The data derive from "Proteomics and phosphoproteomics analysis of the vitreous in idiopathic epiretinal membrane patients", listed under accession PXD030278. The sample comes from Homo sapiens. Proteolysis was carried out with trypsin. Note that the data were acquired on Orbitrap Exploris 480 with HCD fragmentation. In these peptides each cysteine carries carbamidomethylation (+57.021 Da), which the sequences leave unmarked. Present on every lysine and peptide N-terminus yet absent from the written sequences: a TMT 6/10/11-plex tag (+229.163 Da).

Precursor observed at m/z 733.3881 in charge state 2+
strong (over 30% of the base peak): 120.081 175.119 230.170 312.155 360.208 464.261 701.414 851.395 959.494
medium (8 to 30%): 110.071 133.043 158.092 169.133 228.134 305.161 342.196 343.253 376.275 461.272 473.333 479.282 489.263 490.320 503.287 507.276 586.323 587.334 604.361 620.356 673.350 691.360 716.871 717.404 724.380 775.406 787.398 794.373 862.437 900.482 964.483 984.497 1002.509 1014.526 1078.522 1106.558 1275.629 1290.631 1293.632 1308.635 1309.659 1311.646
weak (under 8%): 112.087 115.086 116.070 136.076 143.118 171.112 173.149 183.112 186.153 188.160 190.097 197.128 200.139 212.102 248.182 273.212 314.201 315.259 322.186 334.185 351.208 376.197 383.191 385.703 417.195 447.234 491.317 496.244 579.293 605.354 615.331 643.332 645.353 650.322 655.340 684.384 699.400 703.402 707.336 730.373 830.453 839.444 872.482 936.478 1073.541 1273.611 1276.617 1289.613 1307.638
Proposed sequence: unknown